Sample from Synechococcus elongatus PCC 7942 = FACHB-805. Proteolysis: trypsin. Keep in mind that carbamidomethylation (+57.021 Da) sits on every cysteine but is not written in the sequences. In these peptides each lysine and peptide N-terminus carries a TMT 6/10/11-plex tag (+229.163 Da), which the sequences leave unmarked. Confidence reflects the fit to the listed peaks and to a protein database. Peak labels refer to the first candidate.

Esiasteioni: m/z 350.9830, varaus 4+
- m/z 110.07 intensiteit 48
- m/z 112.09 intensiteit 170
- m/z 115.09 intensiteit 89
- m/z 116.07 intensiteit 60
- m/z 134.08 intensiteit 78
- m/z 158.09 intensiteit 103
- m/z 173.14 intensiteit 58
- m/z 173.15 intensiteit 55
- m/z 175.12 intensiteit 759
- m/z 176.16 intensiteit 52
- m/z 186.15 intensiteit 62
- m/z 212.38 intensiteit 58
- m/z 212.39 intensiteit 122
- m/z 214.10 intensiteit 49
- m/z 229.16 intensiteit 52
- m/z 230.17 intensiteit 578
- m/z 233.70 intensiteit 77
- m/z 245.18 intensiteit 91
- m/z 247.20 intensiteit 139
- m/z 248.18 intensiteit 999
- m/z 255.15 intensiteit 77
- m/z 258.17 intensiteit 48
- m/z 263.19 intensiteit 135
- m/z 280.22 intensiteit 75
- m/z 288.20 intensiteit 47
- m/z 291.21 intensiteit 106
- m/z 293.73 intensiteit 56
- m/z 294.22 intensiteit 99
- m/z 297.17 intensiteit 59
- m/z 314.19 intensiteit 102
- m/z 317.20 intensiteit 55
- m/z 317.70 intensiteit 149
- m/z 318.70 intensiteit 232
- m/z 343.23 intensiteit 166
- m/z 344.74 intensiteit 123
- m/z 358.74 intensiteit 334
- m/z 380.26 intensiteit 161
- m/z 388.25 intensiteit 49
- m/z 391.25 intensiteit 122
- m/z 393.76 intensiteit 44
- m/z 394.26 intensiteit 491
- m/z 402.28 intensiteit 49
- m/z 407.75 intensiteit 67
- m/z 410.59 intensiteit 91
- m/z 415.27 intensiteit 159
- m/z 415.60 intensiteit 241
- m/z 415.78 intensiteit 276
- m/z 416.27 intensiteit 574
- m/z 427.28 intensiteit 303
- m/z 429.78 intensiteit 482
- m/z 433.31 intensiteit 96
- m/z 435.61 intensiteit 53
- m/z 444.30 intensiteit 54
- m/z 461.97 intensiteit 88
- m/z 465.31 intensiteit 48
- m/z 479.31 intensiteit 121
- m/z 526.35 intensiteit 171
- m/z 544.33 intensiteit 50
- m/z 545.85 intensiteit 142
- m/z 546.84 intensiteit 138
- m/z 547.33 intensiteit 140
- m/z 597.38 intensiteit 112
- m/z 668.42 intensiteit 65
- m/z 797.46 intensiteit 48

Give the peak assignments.
112.09 Imm-R-17 | 158.09 y1-17 | 175.12 y1 | 230.17 whole tag | 294.22 b1^2 | 314.19 y2-17 | 343.23 y6^2 | 358.74 b2^2 | 394.26 b3^2 | 407.75 y7^2 | 427.28 y3-17 | 429.78 b4^2 | 444.30 y3 | 479.31 b5^2 | 526.35 y4-17 | 597.38 y5-17 | 668.42 y6-17 | 797.46 y7-17

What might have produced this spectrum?
KEAAVLRR
Assignment confidence: 0.99

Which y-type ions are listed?
y1, y3, y6 and y7.

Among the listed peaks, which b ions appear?
b1, b2, b3, b4 and b5.

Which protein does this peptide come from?
Small ribosomal subunit protein uS2 (rpsB, Q31K59), residues 132 to 139; the same sequence is also encoded elsewhere (other genes: 1).